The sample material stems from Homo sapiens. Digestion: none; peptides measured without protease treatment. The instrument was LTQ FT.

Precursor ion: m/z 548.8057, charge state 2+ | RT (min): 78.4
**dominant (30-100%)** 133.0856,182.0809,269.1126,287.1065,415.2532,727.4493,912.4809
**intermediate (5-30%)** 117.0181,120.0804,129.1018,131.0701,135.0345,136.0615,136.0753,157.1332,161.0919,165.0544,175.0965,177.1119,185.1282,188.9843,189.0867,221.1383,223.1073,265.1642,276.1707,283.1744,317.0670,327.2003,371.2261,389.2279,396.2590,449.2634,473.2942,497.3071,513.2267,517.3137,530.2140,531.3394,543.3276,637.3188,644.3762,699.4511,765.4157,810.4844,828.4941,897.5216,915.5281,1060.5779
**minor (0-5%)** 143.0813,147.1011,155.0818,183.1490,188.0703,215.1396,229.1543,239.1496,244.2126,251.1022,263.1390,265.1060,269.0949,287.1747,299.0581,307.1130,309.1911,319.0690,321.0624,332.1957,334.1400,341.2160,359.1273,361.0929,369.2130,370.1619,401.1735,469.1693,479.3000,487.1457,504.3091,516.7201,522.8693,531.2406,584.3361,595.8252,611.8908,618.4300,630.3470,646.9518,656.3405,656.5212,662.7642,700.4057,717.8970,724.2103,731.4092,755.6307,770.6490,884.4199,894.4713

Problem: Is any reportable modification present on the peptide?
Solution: No, there is none to report.

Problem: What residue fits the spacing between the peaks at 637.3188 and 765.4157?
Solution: A gap of 128.0969 fits lysine (K), residue mass 128.0950.

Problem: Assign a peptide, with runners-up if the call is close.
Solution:
#1 ALFKGPITSY, 99%

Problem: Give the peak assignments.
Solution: 120.0804 is F immonium; 136.0753 is Y immonium; 157.1332 is a2; 182.0809 is y1; 185.1282 is b2; 251.1022 is y2-H2O; 269.1126 is y2; 283.1744 is KGP internal; 332.1957 is b3; 369.2130 is GPIT internal; 370.1619 is y3; 396.2590 is KGPI internal; 449.2634 is b9-H2O²⁺; 517.3137 is b5; 637.3188 is y6; 699.4511 is a7; 727.4493 is b7; 765.4157 is y7; 810.4844 is b8-H2O; 828.4941 is b8; 894.4713 is y8-H2O; 897.5216 is b9-H2O; 912.4809 is y8; 915.5281 is b9

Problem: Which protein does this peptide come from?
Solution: Sickle tail protein homolog (KIAA1217, Q5T5P2), residues 580 to 589.

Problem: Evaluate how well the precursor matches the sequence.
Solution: The calculated m/z equals 548.8055; accordingly, the error equals +0.4 ppm.